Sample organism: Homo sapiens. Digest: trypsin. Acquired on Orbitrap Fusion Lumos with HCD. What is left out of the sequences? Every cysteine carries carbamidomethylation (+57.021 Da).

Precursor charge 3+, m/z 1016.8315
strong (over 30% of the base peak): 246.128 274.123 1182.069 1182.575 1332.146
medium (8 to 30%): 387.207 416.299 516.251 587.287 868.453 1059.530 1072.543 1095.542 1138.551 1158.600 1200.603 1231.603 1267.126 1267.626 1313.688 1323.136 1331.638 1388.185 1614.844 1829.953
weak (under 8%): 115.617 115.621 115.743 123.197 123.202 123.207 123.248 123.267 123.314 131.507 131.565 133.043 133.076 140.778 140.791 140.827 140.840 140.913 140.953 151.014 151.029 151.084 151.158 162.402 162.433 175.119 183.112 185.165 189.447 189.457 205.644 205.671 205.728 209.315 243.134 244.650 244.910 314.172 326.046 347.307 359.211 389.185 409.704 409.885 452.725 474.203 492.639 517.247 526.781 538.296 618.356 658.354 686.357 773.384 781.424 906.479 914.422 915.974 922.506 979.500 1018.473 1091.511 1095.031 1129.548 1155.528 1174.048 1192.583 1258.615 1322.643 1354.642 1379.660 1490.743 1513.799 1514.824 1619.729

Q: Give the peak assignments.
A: y3 +LRK = 416.30 | y5 +SD = 618.36 | y6 +Y = 781.42 | y7 +S = 868.45 | y9 +GF = 1072.54 | y10 +Q = 1200.60 | y11 +L = 1313.69 | y13 +SI = 1513.80 | y14 +T = 1614.84 | y16 +SQ = 1829.95 | y17²⁺ +Q = 979.50 | y18²⁺ +C = 1059.53 | y19²⁺ +A = 1095.03 | y20²⁺ +S = 1138.55 | y21²⁺ +S = 1182.07 | y22²⁺ +V = 1231.60 | y23²⁺ +A = 1267.13 | y24²⁺ +E = 1331.64 | y25²⁺ +I = 1388.19 | b2 +CI = 274.12 | b3 +I = 387.21 | b4 +E = 516.25 | b5 +A = 587.29 | b6 +V = 686.36 | b7 +S = 773.38 | y10-H2O = 1182.58 | y16-H2O²⁺ = 906.48 | y20-H2O²⁺ = 1129.55 | y23-NH3²⁺ = 1258.62 | y24-H2O²⁺ = 1322.64 | y24-NH3²⁺ = 1323.14 | y25-NH3²⁺ = 1379.66 | a1 = 133.04 | a2 = 246.13 | a3 = 359.21 | internal IE = 243.13 | internal IEA = 314.17 | y19²⁺ M+1 = 1095.54 | y23²⁺ M+1 = 1267.63 | y24²⁺ M+1 = 1332.15

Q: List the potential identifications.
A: CIIEAVSSACQSQTSILQGFSYSDLRK
Probability correct: 99%

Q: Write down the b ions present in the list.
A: b2, b3, b4, b5, b6 and b7.